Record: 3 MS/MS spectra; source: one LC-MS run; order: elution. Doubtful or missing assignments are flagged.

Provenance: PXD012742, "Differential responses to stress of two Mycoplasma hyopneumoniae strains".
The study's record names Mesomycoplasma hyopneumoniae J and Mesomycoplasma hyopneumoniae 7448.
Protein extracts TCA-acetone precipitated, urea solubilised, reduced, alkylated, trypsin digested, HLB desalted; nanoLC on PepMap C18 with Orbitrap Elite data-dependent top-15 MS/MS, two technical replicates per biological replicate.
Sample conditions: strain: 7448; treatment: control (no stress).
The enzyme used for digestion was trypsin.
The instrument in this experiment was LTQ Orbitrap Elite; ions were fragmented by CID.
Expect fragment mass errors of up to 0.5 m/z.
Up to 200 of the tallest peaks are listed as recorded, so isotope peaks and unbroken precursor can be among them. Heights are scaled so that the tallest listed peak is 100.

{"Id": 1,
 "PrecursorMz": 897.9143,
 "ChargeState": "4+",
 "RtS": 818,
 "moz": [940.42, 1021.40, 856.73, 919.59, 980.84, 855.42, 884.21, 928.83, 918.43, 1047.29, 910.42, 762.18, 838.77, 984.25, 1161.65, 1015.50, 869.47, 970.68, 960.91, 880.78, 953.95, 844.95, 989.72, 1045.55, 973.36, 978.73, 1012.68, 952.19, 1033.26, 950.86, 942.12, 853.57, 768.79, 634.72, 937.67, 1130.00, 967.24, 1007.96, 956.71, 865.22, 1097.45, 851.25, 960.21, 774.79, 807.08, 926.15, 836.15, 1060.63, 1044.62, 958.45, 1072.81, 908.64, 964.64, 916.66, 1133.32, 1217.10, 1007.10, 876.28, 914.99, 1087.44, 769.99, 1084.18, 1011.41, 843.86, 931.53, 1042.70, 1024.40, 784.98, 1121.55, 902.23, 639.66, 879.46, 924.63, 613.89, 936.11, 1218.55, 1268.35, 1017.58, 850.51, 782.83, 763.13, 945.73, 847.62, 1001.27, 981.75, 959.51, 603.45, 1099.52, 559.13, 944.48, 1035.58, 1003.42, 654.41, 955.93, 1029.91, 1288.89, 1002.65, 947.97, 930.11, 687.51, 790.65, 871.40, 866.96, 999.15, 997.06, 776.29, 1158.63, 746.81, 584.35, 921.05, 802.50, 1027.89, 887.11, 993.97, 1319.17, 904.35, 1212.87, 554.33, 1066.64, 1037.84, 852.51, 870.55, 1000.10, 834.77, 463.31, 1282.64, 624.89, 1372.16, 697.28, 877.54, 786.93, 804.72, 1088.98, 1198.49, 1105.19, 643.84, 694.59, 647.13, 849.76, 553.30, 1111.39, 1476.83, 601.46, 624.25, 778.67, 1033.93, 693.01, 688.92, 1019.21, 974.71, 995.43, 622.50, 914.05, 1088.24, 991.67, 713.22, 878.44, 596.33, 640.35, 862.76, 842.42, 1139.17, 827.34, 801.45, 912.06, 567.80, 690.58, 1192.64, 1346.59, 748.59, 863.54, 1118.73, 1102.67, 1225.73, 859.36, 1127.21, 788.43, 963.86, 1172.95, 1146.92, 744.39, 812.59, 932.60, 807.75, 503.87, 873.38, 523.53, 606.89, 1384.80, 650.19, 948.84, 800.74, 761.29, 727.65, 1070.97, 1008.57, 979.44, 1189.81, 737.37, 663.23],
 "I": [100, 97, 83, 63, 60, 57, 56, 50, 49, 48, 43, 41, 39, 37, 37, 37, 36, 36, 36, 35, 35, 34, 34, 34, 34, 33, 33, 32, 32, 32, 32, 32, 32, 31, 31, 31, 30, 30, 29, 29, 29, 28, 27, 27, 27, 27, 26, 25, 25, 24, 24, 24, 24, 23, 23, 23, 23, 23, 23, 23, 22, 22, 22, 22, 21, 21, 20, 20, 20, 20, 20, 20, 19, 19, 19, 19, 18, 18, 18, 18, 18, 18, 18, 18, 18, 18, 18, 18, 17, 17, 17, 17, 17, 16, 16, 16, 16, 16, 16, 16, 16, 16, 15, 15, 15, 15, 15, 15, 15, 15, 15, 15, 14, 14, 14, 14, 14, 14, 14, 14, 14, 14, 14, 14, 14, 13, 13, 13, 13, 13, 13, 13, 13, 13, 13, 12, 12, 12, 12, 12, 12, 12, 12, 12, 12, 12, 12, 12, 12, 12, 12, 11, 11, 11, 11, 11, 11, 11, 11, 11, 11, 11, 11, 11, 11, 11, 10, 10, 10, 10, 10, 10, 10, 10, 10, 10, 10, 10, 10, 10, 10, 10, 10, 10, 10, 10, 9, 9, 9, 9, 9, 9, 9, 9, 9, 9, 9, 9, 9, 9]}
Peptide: SRFDQQ(+0.98)DQQATKNQQNFQQNQQNQTSQYR picked at isotope +1 (confidence 25%) or SRFDQQ(+0.98)DQQATKNQQNFQQNQ(+0.98)QNQTSQYR (confidence 15%) or SRFDQQ(+0.98)DQQATKNQQNFQQN(+0.98)QQNQTSQYR (confidence 5%)
Precursor neutral mass: 3587.628 Da (M+1 peak)
Peak assignments, assuming the first:
ion	m/z
b14++	838.77
b19++	1161.65
b25+++	1012.68
y8+	1024.40
y5+	654.41
y4+	553.30

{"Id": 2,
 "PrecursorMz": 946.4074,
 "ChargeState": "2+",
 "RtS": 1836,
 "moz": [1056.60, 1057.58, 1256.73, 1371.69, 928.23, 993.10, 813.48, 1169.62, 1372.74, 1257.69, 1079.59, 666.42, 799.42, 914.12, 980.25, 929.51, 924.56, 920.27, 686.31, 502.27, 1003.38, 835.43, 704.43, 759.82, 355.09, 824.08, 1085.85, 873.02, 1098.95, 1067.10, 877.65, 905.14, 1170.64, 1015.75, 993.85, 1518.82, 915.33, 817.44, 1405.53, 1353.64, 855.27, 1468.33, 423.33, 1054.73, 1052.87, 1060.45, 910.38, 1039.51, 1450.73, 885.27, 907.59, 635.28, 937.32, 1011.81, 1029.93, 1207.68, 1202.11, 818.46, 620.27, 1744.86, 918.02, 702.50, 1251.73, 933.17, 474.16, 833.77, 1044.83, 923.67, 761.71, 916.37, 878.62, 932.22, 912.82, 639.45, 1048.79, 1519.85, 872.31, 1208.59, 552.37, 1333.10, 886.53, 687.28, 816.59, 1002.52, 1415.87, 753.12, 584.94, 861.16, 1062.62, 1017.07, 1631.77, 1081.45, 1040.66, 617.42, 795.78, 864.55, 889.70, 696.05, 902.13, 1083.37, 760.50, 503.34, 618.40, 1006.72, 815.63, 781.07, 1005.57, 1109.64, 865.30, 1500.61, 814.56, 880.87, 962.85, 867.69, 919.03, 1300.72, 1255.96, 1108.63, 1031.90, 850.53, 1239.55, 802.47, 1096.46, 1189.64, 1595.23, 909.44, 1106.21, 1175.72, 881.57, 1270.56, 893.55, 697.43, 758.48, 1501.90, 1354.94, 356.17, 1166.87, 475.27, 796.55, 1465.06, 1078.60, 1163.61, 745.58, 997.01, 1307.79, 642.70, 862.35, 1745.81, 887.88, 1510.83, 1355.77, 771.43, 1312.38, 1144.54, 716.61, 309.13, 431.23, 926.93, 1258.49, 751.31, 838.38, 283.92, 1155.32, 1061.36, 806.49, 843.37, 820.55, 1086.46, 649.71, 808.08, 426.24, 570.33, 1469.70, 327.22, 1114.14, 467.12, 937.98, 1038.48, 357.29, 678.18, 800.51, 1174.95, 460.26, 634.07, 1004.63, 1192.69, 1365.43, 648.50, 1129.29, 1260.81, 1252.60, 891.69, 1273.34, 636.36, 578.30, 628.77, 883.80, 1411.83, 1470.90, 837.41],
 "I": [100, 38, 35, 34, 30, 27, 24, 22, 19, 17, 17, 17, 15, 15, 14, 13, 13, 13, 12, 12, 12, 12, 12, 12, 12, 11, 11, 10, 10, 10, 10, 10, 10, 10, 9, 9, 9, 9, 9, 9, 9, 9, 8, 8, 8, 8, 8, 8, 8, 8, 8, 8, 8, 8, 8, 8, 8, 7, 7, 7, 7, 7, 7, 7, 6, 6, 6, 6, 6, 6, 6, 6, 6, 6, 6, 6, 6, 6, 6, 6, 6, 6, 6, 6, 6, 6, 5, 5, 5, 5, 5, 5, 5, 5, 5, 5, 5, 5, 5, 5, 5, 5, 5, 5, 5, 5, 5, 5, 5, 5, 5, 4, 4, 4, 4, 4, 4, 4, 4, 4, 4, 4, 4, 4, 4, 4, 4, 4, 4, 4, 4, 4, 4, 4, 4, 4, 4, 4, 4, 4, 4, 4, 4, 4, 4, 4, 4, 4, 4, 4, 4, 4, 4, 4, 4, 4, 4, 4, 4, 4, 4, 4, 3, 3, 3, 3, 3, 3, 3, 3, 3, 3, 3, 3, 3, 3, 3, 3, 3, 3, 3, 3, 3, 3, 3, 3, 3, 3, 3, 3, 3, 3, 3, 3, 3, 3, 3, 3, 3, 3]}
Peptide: EDGAFDSIDQM(+15.99)NEYLK picked at isotope +1 (confidence 90%)
Mods: oxidation on M11
Taxon: Mesomycoplasma hyopneumoniae
Precursor neutral mass: 1890.800 Da (M+1 peak)
Peak assignments:
ion	m/z
y8+	1056.60
y8+ 13C	1057.58
y10+	1256.73
y11+	1371.69
y6+	813.48
y9+	1169.62
y11+ 13C	1372.74
y10+ 13C	1257.69
y5+	666.42
y7-NH3+	924.56
y11++	686.31
b5-H2O+	502.27
b8+	835.43
b7-H2O+	704.43
y12++	759.82
y14++	824.08
y9+ 13C	1170.64
y12+	1518.82
b8-H2O+	817.44
y11-H2O+	1353.64
y3+	423.33
b10-H2O+	1060.45
y8-NH3+	1039.51
b6+	635.28
y12+ 13C	1519.85
y4+	552.37
b14+	1631.77
y8-NH3+ 13C	1040.66
b5-H2O+ 13C	503.34
y6+ 13C	814.56
b10+	1078.60
b10-H2O+ 13C	1061.36
b6+ 13C	636.36

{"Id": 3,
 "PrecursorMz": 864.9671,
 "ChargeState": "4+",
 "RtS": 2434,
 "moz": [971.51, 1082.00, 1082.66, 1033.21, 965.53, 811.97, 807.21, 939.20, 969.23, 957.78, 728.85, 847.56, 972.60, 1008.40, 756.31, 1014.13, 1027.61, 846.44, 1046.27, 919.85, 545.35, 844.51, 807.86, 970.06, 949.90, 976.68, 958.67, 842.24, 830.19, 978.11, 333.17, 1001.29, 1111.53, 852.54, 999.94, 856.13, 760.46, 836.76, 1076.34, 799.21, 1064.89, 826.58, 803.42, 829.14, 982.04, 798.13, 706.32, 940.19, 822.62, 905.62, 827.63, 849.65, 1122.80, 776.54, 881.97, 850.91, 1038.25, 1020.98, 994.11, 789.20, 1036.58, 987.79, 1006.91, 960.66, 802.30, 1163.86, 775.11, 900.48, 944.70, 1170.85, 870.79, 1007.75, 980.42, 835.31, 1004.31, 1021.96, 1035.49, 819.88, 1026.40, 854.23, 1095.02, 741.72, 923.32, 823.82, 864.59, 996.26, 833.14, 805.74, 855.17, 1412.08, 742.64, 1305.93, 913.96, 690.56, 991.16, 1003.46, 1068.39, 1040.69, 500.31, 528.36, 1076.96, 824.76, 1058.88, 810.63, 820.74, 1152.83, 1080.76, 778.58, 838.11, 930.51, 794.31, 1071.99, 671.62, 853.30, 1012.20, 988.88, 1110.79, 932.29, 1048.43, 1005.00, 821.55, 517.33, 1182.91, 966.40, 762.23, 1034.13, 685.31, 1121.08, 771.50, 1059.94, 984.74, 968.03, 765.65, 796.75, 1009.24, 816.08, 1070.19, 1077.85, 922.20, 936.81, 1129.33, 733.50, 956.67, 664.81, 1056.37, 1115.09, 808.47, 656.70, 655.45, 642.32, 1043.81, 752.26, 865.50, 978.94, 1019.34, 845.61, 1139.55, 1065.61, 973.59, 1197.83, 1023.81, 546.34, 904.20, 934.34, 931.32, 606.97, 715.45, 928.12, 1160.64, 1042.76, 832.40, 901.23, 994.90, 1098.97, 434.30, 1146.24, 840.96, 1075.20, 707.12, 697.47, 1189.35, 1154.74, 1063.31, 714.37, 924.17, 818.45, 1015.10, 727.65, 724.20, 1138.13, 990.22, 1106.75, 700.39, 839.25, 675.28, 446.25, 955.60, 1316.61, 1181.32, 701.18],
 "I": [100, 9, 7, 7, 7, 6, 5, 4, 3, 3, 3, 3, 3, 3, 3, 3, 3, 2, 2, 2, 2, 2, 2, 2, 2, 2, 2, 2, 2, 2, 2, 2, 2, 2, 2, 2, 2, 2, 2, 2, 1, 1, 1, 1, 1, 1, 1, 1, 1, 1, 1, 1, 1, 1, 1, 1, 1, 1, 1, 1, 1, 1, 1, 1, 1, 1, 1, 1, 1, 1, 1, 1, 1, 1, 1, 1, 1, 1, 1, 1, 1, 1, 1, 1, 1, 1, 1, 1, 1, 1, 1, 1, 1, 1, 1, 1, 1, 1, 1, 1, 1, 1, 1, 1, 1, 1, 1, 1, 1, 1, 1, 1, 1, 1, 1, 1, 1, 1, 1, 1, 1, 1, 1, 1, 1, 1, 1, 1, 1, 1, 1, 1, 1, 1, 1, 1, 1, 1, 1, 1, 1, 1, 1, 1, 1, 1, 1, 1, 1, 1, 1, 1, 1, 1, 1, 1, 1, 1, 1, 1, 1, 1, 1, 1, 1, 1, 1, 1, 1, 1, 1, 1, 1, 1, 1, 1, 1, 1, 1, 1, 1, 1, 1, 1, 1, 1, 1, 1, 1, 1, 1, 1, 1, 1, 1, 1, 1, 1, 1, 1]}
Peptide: LVFGQPGFGNLSSTIKVDLAPTNQASGTPGPEKK picked at isotope +1 (confidence 70%) or LVFGQPGFGN(+0.98)LSSTIKVDLAPTNQASGTPGPEKK (confidence 10%)
The 1 Da shift has two readings: isotope or deamidation.
Precursor neutral mass: 3455.839 Da (M+1 peak)
Peak assignments, assuming the first:
ion	m/z
y10+	971.51
y32+++	1082.00
y11-NH3+	1082.66
y31+++	1033.21
y10+ 13C	972.60
y7+	756.31
b8+	846.44
y27+++	919.85
b5+	545.35
b5+ 13C	546.34